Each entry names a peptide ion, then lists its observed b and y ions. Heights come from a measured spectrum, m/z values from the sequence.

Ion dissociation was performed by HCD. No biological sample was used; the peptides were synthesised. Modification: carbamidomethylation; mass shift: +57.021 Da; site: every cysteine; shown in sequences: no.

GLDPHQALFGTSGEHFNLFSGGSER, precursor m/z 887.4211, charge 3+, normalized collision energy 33
171.113 23 b2+
175.119 41 y1+
286.140 15 b3+
304.162 9 y2+
391.194 9 y3+
505.237 18 y5+
520.251 11 b5+
592.269 51 y6+
625.799 33 y11++
648.310 19 b6+
718.831 10 y13++
719.347 25 b7+
739.337 72 y7+
762.347 20 y14++
774.365 10 b15++
812.871 9 y15++
832.431 21 b8+
841.382 29 y16++
852.421 39 y8+
904.921 7 b17++
914.916 44 y17++
966.464 100 y9+
971.458 33 y18++
979.500 8 b9+
1006.977 59 y19++
1071.006 34 y20++
1113.532 91 y10+
1139.535 12 y21++
1250.591 37 y11+
1410.665 19 b14+
1436.655 13 y13+
1523.687 16 y14+
1681.756 12 y16+

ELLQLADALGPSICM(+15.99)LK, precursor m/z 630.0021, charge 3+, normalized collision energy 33
147.113 38 y1+
243.134 49 b2+
260.197 13 y2+
356.218 9 b3+
407.232 16 y3+
461.230 100 y8++
484.277 25 b4+
597.361 15 b5+
668.398 10 b6+
783.425 31 b7+
854.462 35 b8+
921.453 94 y8+

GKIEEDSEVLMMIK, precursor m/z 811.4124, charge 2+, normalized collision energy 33
147.113 19 y1+
186.124 18 b2+
260.197 10 y2+
299.208 8 b3+
391.237 5 y3+
428.250 100 b4+
522.278 5 y4+
557.293 2 b5+
635.362 5 y5+
734.430 3 y6+
738.360 2 b13++
863.473 2 y7+
888.395 3 b8+
950.505 3 y8+
987.463 7 b9+
1065.532 4 y9+
1100.547 5 b10+
1194.574 50 y10+
1231.588 6 b11+
1323.617 9 y11+
1436.701 5 y12+

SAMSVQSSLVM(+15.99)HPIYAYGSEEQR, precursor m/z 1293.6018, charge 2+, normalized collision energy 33
175.119 14 y1+
290.117 7 b3+
303.178 9 y2+
705.316 18 y6+
868.380 11 y7+
939.417 13 y8+
1102.480 15 y9+
1312.617 100 y11+
1449.676 27 y12+

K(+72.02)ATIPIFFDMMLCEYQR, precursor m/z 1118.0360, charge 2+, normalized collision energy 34
175.119 25 y1+
272.160 62 b2+
373.208 100 b3+

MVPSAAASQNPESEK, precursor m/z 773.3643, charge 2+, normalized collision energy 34
147.113 27 y1+
231.116 20 b2+
276.155 10 y2+
328.169 11 b3+
363.187 29 y3+
492.230 4 y4+
589.283 100 y5+
658.310 50 y13++
703.326 38 y6+
715.344 4 b8+
831.384 20 y7+
918.416 83 y8+
989.453 96 y9+
1060.491 72 y10+
1131.528 54 y11+
1218.560 64 y12+
1315.612 49 y13+

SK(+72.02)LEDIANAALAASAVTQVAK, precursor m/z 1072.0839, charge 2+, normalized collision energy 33
147.113 21 y1+
218.150 13 y2+
288.155 100 b2+
317.218 7 y3+
401.239 32 b3+
445.277 8 y4+
546.325 39 y5+
645.309 20 b5+
645.393 16 y6+
716.430 7 y7+
803.462 18 y8+
874.499 21 y9+
945.536 35 y10+
1058.620 18 y11+
1129.658 20 y12+
1200.695 20 y13+
1314.738 22 y14+
1385.775 33 y15+
1613.886 8 y17+

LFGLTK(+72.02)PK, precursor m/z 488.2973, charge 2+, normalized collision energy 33
147.113 12 y1+
244.166 40 y2+
261.160 18 b2+
318.181 15 b3+
431.755 4 y7++
444.282 14 y3+
532.313 2 b5+
545.329 24 y4+
658.413 9 y5+
715.435 100 y6+
862.503 31 y7+

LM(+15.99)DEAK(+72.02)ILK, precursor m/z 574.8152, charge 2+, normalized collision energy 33
147.113 29 y1+
260.197 24 y2+
261.127 17 b2+
373.281 19 y3+
376.154 7 b3+
505.196 2 b4+
518.273 9 y8++
573.397 12 y4+
576.233 2 b5+
644.434 22 y5+
773.477 20 y6+
776.349 8 b6+
888.504 100 y7+
1035.539 22 y8+

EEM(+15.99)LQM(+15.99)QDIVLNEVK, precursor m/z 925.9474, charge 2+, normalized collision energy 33
147.113 42 y1+
246.181 51 y2+
259.092 21 b2+
375.224 20 y3+
406.128 69 b3+
489.267 86 y4+
602.351 100 y5+
701.419 55 y6+
814.503 31 y7+
929.530 45 y8+
1057.589 34 y9+
1204.624 56 y10+
1332.683 17 y11+
1445.767 15 y12+

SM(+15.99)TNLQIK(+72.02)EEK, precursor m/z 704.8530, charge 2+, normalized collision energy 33
147.113 15 y1+
235.075 57 b2+
276.155 17 y2+
336.122 11 b3+
405.198 17 y3+
450.165 8 b4+
563.249 13 b5+
605.314 71 y4+
661.337 100 y10++
691.308 3 b6+
718.398 53 y5+
804.392 2 b7+
846.457 45 y6+
959.541 39 y7+
1004.508 2 b8+
1073.584 34 y8+
1174.631 75 y9+

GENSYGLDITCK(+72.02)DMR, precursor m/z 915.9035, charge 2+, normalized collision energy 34
175.119 65 y1+
187.071 46 b2+
301.114 28 b3+
306.159 100 y2+
388.146 22 b4+
421.186 17 y3+
621.302 19 y4+
1280.597 63 y10+

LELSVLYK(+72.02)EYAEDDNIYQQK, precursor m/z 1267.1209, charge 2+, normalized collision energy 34
147.113 12 y1+
243.134 100 b2+
275.171 19 y2+
356.218 34 b3+
403.230 22 y3+
443.250 22 b4+
542.318 18 b5+
566.293 90 y4+
679.377 17 y5+
793.420 29 y6+
908.447 15 y7+
1023.474 24 y8+
1152.517 27 y9+
1223.554 43 y10+
1386.617 43 y11+
1515.660 31 y12+
1715.776 19 y13+
1878.839 16 y14+